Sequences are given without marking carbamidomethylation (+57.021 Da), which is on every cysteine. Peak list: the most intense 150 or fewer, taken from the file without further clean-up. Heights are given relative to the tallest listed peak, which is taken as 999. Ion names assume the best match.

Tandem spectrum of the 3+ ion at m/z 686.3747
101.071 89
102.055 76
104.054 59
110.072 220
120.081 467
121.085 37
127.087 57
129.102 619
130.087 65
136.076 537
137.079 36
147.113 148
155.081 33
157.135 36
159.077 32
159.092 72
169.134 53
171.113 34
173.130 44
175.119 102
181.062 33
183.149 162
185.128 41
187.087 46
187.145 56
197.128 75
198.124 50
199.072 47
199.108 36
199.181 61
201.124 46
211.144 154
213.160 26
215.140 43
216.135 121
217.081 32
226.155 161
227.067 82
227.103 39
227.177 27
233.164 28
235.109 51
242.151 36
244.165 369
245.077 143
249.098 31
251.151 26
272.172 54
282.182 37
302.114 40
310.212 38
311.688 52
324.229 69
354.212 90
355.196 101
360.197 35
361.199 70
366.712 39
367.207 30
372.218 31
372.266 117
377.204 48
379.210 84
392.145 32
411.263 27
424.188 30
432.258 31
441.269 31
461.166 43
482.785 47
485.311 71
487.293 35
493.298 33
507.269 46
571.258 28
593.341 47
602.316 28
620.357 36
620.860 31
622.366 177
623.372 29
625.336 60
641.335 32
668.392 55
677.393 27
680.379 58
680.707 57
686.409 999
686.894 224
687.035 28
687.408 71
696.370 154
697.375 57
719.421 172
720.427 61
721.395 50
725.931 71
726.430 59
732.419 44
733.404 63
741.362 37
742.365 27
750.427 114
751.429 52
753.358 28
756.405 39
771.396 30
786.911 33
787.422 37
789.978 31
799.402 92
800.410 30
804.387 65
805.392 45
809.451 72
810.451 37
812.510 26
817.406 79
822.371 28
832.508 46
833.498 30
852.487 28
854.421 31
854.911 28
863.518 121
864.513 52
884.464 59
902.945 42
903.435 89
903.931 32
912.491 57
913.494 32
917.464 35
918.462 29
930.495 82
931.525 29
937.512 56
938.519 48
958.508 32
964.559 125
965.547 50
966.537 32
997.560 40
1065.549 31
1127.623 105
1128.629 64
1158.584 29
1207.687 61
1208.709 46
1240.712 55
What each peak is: 147.113 = y(1), 244.165 = y(2), 372.218 = y(3), 485.311 = y(4), 622.366 = y(5), 311.688 = y(5)++, 750.427 = y(6), 863.518 = y(7), 432.258 = y(7)++, 964.559 = y(8), 482.785 = y(8)++, 1127.623 = y(9), 1240.712 = y(10), 677.393 = y(11)++, 725.931 = y(12)++, 789.978 = y(13)++, 833.498 = y(14)++, 245.077 = b(2), 392.145 = b(3), 817.406 = b(7), 930.495 = b(8), 786.911 = b(13)++, 129.102 = y(1)-H2O, 130.087 = y(1)-NH3, 226.155 = y(2)-H2O, 354.212 = y(3)-H2O, 355.196 = y(3)-NH3, 733.404 = y(6)-NH3, 367.207 = y(6)-NH3++, 668.392 = y(11)-H2O++, 227.067 = b(2)-H2O, 461.166 = b(4)-H2O, 799.402 = b(7)-H2O, 912.491 = b(8)-H2O, 102.055 = a(1), 217.081 = a(2), 680.379 = precursor-H2O+++, 183.149 = PI-CO internal, 187.145 = TL-CO internal, 197.128 = TL-H2O internal, 198.124 = SK-H2O internal, 199.181 = II-CO internal, 211.144 = PI internal, 215.140 = TL internal, 216.135 = SK internal, 227.177 = II internal, 235.109 = FS internal, 242.151 = LQ internal, 251.151 = HI internal, 324.229 = PII internal, 379.210 = LQH internal, 487.293 = PIIY internal, 507.269 = QHIQ internal, 101.071 = imm. Q, 110.072 = imm. H, 120.081 = imm. F, 136.076 = imm. Y, 121.085 = imm. F isotope, 137.079 = imm. Y isotope, 623.372 = y(5) isotope, 726.430 = y(12)++ isotope, 751.429 = y(6) isotope, 800.410 = b(7)-H2O isotope, 913.494 = b(8)-H2O isotope, 1128.629 = y(9) isotope
Call: EDFSKPIIYTLQHIQPK
Match probability: 99%
PTMs: none | Elemental formula: C96H149N23O27 | Calculated mass: 2056.0993 Da | Matched intensity: 56% | Backbone bonds with an ion: 15 of 16 | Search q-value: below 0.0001 | Protein match: Adhesion G protein-coupled receptor E1 (Adgre1, Q61549) | Residues: 571-587
Looks chimeric with: ERIPEALAGPPNDFGLFLSDDDPKK, charge 4, m/z 686.10; its peaks: 602.316 = y(5), 625.336 = b(5), 696.370 = b(6), 809.451 = b(7), 917.464 = y(8), 937.512 = b(9)

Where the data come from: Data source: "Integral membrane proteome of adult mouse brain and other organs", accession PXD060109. Species sampled: Mus musculus. Experimental condition: genotype: wild type; material: spleen; extract: integral membrane fraction (carbonate-extracted); time: adult. Digestion enzyme: trypsin.